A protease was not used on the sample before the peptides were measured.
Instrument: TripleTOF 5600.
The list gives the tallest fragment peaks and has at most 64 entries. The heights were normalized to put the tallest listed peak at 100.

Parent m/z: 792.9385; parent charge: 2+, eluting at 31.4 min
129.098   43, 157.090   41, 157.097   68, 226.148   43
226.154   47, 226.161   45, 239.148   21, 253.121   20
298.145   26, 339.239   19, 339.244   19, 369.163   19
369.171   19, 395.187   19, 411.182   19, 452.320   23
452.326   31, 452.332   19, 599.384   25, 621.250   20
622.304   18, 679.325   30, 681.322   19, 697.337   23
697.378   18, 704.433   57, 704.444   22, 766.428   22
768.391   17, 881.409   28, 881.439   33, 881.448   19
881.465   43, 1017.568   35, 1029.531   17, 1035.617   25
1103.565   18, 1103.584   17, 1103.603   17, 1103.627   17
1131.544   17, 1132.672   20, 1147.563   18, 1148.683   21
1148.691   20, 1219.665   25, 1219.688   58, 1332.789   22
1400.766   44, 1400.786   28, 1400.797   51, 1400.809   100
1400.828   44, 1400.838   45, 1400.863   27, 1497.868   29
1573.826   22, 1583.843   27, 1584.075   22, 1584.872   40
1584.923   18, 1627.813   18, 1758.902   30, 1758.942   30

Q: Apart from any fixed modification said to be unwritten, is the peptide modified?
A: No, there is none to report.

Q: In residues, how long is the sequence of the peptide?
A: Length: 15 residues.

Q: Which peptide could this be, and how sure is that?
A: SPPEAGTQLPKIIFS
Match confidence: confident
Competing matches: nothing close

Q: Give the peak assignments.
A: 157.10 a2, 704.43 y6, 1584.87 p, 881.44 b9, 1497.87 y14, 1400.79 y13, 1219.67 b12, 1332.79 b13, 253.12 y2, 411.18 b4, 622.30 b7-H2O, 1103.63 y10

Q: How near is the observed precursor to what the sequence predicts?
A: Theoretical m/z = 792.9352, thus error = +4.1 ppm.

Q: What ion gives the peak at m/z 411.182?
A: The peak at m/z 411.182 comes from b4, that is, the first 4 residues (SPPE), charge 1+.

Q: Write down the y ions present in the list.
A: y2, y6, y10, y13 and y14.